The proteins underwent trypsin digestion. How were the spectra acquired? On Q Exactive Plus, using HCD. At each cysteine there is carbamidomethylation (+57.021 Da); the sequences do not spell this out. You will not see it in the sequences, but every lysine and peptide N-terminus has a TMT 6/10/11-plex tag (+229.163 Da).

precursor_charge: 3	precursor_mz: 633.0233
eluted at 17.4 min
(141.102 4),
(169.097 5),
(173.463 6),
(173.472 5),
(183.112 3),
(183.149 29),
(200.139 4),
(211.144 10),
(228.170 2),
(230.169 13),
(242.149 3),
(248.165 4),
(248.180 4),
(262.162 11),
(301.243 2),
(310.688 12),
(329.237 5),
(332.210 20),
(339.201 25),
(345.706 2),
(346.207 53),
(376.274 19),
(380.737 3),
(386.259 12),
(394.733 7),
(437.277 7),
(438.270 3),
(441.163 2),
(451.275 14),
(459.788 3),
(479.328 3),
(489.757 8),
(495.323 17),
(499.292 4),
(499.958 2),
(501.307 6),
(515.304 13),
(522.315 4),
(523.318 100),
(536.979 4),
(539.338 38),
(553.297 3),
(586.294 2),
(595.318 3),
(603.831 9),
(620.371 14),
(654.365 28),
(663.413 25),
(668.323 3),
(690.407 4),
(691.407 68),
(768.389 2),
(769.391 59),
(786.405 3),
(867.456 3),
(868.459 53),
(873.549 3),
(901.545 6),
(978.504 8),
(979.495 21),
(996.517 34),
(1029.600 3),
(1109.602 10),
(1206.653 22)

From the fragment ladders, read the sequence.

From precursor m/z 633.0233 and charge 3+, the neutral mass comes to 1896.048 Da.

y series (read from the C-terminus; start 19.018, water plus a proton):
y1 376.274: +357.256 = K(+229.16)
y2 539.338: +163.064 = Y
y3 654.365: +115.027 = D
y4 769.391: +115.026 = D
y5 868.459: +99.068 = V
y6 996.517: +128.058 = Q
y7 1109.602: +113.085 = L/I
y8 1206.653: +97.051 = P
From the last y ion to the whole peptide (MH+): 690.40 = a stretch of undetermined residues

The b series is read from the N-terminus and starts from a proton (1.007):
b1 329.237: +328.230 = V with the terminal +229.16
b2 386.259: +57.022 = G
b3 523.318: +137.059 = H
b4 620.371: +97.053 = P
b5 691.407: +71.036 = A
b7 901.545: +210.138 = a gap that could be L/I + P
b8 1029.600: +128.055 = Q

The matching peptide is VGHPAPIQVDDYK; 1896.051 Da is its calculated mass. The steps do not tell L from I, so the letters chosen there are not shown by the ladders.

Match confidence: very strong
Fragment assignments: 141.102 internal PA-CO, 169.097 internal PA, 183.149 internal PI-CO, 211.144 internal PI, 230.169 intact tag, 242.149 internal IQ, 262.162 b(3)++, 301.243 a(1), 310.688 b(4)++, 329.237 b(1), 339.201 internal PIQ, 346.207 b(5)++, 376.274 y(1), 386.259 b(2), 394.733 b(6)++, 438.270 internal PIQV, 451.275 b(7)++, 489.757 y(6)-H2O++, 495.323 a(3), 515.304 b(8)++, 522.315 y(2)-NH3, 523.318 b(3), 539.338 y(2), 553.297 internal PIQVD, 595.318 y(8)-NH3++, 603.831 y(8)++, 620.371 b(4), 654.365 y(3), 663.413 a(5), 668.323 internal PIQVDD, 691.407 b(5), 769.391 y(4), 868.459 y(5), 873.549 a(7), 901.545 b(7), 978.504 y(6)-H2O, 979.495 y(6)-NH3, 996.517 y(6), 1029.600 b(8), 1109.602 y(7), 1206.653 y(8)